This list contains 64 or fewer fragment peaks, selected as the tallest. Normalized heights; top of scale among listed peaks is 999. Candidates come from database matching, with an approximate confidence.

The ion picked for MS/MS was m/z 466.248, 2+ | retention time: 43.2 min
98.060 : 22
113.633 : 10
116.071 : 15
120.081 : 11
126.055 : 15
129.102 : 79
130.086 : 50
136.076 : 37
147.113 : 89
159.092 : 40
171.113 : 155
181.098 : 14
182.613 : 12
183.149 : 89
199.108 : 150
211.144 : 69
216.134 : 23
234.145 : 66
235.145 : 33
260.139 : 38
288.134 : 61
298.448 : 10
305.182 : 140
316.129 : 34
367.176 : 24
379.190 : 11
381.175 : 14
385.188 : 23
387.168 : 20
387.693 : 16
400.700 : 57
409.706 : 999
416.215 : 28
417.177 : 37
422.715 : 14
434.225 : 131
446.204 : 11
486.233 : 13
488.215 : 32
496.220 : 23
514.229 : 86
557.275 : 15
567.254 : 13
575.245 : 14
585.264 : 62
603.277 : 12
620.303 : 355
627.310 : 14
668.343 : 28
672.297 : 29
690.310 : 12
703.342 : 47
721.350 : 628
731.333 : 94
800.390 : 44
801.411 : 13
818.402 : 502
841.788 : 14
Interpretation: IPTWEASK
Chance of being right: 0.99
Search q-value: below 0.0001
Protein's organism: Entamoeba histolytica
Observed mass: 930.481 Da
Stretches of unproven order: none
Labelled peaks:
y7++ 409.706
y6 721.350
y7 818.402
y5 620.303
PT-CO internal 171.113
PT internal 199.108
y3 305.182
y4 434.225
y1 147.113
a2 183.149
PTWE internal 514.229
y1-H2O 129.102
b2 211.144
y2 234.145
PTWEA internal 585.264
TW internal 288.134
y7-H2O++ 400.700
y1-NH3 130.086
y6-H2O 703.342
y7-H2O 800.390
W immonium 159.092
TW-CO internal 260.139
TWE internal 417.177
WE internal 316.129
TWEA internal 488.215
PTWEAS internal 672.297
y4-H2O 416.215
PTW-H2O internal 367.176
y2-H2O 216.134
PTW internal 385.188
WEA internal 387.168
PT-H2O internal 181.098
b5 627.310
y5-NH3 603.277

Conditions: Derived from Entamoeba histolytica HM-1:IMSS. Sample details: strain: HM-1:IMSS; material: trophozoites; genotype: HA-EhRacM overexpression; treatment: DSP crosslinking; medium: BIS medium; extract: anti-HA co-immunoprecipitation eluate. Proteins were digested with trypsin. Run on Orbitrap Fusion Lumos.